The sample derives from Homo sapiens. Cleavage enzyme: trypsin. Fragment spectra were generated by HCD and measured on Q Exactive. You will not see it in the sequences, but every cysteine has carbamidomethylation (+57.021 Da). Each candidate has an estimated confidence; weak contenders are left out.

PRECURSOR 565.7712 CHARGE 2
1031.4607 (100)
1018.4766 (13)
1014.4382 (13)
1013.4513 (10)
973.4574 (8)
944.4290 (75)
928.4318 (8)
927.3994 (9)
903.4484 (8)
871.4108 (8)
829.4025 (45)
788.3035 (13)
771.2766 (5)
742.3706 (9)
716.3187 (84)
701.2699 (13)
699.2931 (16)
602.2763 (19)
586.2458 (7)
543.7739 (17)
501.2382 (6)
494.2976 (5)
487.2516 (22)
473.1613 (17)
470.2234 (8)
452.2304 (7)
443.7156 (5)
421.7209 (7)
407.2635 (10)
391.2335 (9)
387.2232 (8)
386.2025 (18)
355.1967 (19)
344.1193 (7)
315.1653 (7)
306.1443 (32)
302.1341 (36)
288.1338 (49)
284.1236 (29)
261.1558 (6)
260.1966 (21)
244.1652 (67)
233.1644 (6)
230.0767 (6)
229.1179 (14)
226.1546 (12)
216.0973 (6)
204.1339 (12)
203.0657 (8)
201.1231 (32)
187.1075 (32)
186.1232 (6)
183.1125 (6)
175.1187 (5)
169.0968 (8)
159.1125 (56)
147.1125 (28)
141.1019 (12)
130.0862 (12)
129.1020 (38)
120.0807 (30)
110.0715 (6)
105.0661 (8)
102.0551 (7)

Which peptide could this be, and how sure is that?
VSDINDNEPK
Match confidence: 99%
Runners-up: none

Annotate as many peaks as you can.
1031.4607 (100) y9
1018.4766 (13) ?
1014.4382 (13) y9-NH3
1013.4513 (10) y9-H2O
973.4574 (8) ?
944.4290 (75) y8
928.4318 (8) ?
927.3994 (9) y8-NH3
903.4484 (8) ?
871.4108 (8) ?
829.4025 (45) y7
788.3035 (13) ?
771.2766 (5) ?
742.3706 (9) ?
716.3187 (84) y6
701.2699 (13) ?
699.2931 (16) y6-NH3
602.2763 (19) y5
586.2458 (7) ?
543.7739 (17) ?
501.2382 (6) ?
494.2976 (5) ?
487.2516 (22) y4
473.1613 (17) internal NDNE
470.2234 (8) y4-NH3
452.2304 (7) ?
443.7156 (5) ?
421.7209 (7) ?
407.2635 (10) ?
391.2335 (9) ?
387.2232 (8) ?
386.2025 (18) ?
355.1967 (19) y3-H2O
344.1193 (7) internal NDN
315.1653 (7) ?
306.1443 (32) ?
302.1341 (36) b3
288.1338 (49) ?
284.1236 (29) b3-H2O
261.1558 (6) ?
260.1966 (21) ?
244.1652 (67) y2
233.1644 (6) ?
230.0767 (6) internal ND
229.1179 (14) internal DI
226.1546 (12) y2-H2O
216.0973 (6) ?
204.1339 (12) ?
203.0657 (8) internal SD
201.1231 (32) internal DI-CO
187.1075 (32) b2
186.1232 (6) ?
183.1125 (6) ?
175.1187 (5) ?
169.0968 (8) b2-H2O
159.1125 (56) a2
147.1125 (28) y1
141.1019 (12) ?
130.0862 (12) y1-NH3
129.1020 (38) y1-H2O
120.0807 (30) ?
110.0715 (6) ?
105.0661 (8) ?
102.0551 (7) imm(E)

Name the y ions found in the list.
y1, y2, y4, y5, y6, y7, y8 and y9.